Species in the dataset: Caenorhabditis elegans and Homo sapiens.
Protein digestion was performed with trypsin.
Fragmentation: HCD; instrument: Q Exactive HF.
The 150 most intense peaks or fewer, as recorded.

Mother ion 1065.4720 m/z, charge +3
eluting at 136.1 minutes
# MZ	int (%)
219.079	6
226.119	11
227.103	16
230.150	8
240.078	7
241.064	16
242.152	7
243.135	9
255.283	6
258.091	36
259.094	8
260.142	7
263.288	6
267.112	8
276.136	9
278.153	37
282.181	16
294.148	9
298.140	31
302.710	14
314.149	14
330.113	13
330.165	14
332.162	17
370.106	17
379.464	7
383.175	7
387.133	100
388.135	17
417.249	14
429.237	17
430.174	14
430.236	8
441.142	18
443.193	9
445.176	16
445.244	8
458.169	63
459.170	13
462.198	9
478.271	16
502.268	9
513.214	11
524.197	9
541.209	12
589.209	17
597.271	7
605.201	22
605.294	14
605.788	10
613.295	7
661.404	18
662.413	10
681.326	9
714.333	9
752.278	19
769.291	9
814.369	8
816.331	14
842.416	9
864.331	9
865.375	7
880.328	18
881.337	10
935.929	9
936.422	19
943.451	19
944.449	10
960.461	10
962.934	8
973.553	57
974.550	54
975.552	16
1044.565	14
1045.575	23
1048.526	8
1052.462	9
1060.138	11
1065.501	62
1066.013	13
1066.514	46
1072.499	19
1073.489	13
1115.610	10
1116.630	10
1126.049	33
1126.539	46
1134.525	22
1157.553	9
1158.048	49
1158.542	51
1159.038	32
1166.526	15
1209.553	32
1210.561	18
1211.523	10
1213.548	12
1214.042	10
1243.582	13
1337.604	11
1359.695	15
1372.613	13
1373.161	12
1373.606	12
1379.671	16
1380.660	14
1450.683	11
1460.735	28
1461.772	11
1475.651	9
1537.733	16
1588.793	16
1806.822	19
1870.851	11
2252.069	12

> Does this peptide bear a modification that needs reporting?
Yes, carbamidomethylation on C1, oxidation on M5 and oxidation on M13.

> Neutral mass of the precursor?
3193.394 Da, calculated as (m/z − 1.00728) × 3.

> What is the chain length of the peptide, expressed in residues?
Length: 28 residues.

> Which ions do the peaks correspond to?
387.133 [b3] | 458.169 [b4] | 1158.542 [y21++ isotope] | 1158.048 [y21++] | 278.153 [y2] | 258.091 [b2] | 1209.553 [y10] | 1159.038 [y21++ 2nd isotope] | 298.140 [internal PEA] | 605.201 [b5] | 1072.499 [y9] | 943.451 [y8] | 752.278 [b6] | 936.422 [y17++ isotope] | 880.328 [b7] | 1210.561 [y10 isotope] | 388.135 [b3 isotope] | 332.162 [internal PSF] | 478.271 [y4] | 1537.733 [y14] | 1379.671 [y12] | 445.176 [internal PEAM[+15.9949]] | 314.149 [internal PSF-H2O] | 816.331 [b7-CH4SO] | 430.174 [a4] | 605.294 [y10++] | 459.170 [b4 isotope] | 541.209 [b5-CH4SO] | 1213.548 [y22-NH3++] | 1450.683 [y13] | 1870.851 [y17] | 1211.523 [b22-H2O++] | 1214.042 [y22-NH3++ isotope] | 944.449 [y8 isotope] | 881.337 [b7 isotope] | 502.268 [internal PSFLG] | 681.326 [y12-H2O++] | 842.416 [y7] | 935.929 [y17++] | 445.244 [internal PSFL] | 259.094 [b2 isotope] | 240.078 [b2-H2O] | 242.152 [internal AGI] | 260.142 [y2-H2O]

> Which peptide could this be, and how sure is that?
C[+57.0215]PEAM[+15.9949]FQPSFLGM[+15.9949]ESAGIHETSYNSIMK
Certainty: very strong
Alternative assignments: none

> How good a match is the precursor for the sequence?
The mass error is +2.4 ppm, as the calculated m/z is 1065.4694.